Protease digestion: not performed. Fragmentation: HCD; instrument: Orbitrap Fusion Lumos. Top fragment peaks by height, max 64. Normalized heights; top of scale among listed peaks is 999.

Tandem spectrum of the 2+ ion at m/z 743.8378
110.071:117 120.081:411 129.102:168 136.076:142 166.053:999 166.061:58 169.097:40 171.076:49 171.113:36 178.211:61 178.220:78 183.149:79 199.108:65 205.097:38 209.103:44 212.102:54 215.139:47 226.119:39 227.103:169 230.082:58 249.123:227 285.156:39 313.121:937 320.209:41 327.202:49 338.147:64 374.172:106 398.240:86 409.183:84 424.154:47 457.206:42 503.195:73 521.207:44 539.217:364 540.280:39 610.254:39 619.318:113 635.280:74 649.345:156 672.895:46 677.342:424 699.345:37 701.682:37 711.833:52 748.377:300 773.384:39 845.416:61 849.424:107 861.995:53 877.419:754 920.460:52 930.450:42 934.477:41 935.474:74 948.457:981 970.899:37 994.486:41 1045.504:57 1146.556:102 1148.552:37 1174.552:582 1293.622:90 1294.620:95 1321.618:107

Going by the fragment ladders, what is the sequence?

The neutral mass is 1485.661 Da for the 2+ precursor at m/z 743.8378.

y ladder (C-terminus first), start = water + proton (19.018):
y1 166.053: +147.035 = M(+15.99)
y2 313.121: +147.068 = F
y4 539.217: +226.096 = a gap, perhaps E + P
y5 610.254: +71.037 = A
Difference between MH+ and the last y ion: 876.41 = a gap of unknown composition

b series, reading in from the N-terminus, initial value a proton (1.007):
b 540.280: +539.273 = a gap of unknown composition
b 677.342: +137.062 = H
b 748.377: +71.035 = A
b 877.419: +129.042 = E
b 948.457: +71.038 = A
b 1045.504: +97.047 = P
b 1174.552: +129.048 = E
b 1321.618: +147.066 = F
MH+ minus water minus the last b ion: 147.04 = M(+15.99)

The steps fix {539.273}HAEAPEFM(ox), where a mass stands for residues that they leave open.

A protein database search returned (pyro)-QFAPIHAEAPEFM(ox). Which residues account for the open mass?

- (pyro)-QFAPI: calculated 539.274, observed 539.273
Calculated mass 1485.660 Da; observed 1485.661 Da.

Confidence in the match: near certain, 99%
Identified fragments:
110.071 → H immonium
120.081 → F immonium
166.053 → y1
169.097 → int AP
199.108 → int PE-CO
209.103 → int HA
227.103 → int PE
249.123 → y2-CH4SO
313.121 → y2
338.147 → int HAE
374.172 → int PEF
409.183 → b4-H2O
424.154 → y3-H2O
521.207 → y4-H2O
539.217 → y4
540.280 → b5
610.254 → y5
619.318 → int PIHAEA
649.345 → a6
677.342 → b6
711.833 → precursor-CH4SO++
748.377 → b7
849.424 → a8
877.419 → b8
920.460 → a9
930.450 → b9-H2O
948.457 → b9
1045.504 → b10
1146.556 → a11
1174.552 → b11
1293.622 → a12
1294.620 → a12 isotope
1321.618 → b12